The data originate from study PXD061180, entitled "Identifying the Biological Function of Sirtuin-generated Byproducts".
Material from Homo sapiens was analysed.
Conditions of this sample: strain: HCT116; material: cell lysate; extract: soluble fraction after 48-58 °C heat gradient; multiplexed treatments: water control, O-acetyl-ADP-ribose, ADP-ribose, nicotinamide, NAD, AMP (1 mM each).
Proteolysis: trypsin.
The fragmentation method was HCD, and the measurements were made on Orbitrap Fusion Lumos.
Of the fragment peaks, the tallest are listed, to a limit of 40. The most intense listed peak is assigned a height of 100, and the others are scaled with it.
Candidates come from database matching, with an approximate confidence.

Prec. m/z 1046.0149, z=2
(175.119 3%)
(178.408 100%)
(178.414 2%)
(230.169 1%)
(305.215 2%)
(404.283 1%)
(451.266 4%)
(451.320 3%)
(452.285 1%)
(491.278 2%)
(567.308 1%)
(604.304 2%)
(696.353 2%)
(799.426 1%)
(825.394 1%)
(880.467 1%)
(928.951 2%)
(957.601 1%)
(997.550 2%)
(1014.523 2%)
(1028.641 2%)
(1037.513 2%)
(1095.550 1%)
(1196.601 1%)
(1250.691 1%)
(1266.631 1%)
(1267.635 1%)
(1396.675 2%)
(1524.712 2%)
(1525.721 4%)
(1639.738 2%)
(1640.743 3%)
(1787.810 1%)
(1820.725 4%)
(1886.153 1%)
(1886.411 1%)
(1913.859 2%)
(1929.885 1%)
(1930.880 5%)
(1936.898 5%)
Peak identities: 175.119 y1 +R | 451.266 y3 +YL | 1037.513 y8 | 1266.631 y11 +ATG | 1524.712 y13 +EE | 1639.738 y14 +D | 452.285 b1 +(tmtpro)-F | 567.308 b2 +D | 696.353 b3 +E | 825.394 b4 +E | 1396.675 b10 | 1525.721 b11 +E | 1640.743 b12 +D | 305.215 tag ion | 1267.635 y11 13C
Possible sequences: {"(tmtpro)-FDEEATGTIQEDYLR": 0.99}
Molecular formula: C85[13C]7H140N20[15N]2O33
Monoisotopic mass: 2090.0129 Da
Matched intensity: 18%
Order not fixed by the main ion series: A5-G7, T8-Q10, Y13-L14